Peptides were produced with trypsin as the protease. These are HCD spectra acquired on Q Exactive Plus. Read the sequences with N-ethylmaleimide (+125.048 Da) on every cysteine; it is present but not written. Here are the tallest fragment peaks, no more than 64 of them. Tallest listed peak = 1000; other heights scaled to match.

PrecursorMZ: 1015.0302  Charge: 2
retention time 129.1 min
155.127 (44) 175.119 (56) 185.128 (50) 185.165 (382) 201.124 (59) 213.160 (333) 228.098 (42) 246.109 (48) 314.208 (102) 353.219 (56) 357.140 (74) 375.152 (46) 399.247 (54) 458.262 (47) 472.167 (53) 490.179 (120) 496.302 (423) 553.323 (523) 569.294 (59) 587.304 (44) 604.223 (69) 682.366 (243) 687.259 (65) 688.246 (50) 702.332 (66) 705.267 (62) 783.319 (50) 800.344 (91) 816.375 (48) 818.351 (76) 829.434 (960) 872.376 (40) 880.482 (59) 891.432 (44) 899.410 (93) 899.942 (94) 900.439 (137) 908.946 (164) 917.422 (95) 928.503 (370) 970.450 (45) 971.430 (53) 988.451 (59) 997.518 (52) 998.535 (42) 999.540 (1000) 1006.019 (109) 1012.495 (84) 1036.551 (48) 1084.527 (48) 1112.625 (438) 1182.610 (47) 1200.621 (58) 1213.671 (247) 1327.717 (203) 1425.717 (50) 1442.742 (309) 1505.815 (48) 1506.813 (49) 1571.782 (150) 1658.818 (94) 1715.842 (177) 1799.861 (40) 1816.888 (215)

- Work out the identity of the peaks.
  155.127: y1, 399.247: y3, 496.302: y4, 553.323: y5, 682.366: y6, 829.434: y7, 928.503: y8, 999.540: y9, 1112.625: y10, 1213.671: y11, 1327.717: y12, 1442.742: y13, 1571.782: y14, 1658.818: y15, 1715.842: y16, 1816.888: y17, 908.946: y17 2+, 213.160: b2, 314.208: b3, 458.262: b5, 587.304: b6, 702.332: b7, 816.375: b8, 917.422: b9, 1200.621: b12, 1425.717: y13-NH3, 1799.861: y17-NH3, 899.942: y17-H2O 2+, 900.439: y17-NH3 2+, 353.219: b4-H2O, 569.294: b6-H2O, 899.410: b9-H2O, 1012.495: b10-H2O, 1084.527: b11-NH3, 1182.610: b12-H2O, 185.165: a2, 1006.019: precursor-H2O 2+, 185.128: internal-IA, 201.124: internal-VT, 228.098: internal-TGS-H2O, 246.109: internal-TGS, 375.152: internal-TGSE

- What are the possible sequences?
  - IVTGSEDNTIAVFEGPPFK[Label:13C(6)15N(2)] (probable, 90%)

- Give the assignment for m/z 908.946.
  Ion y17 2+ is the peak at m/z 908.946: the last 17 residues (TGSEDNTIAVFEGPPFK), charge 2+.

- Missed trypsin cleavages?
  No.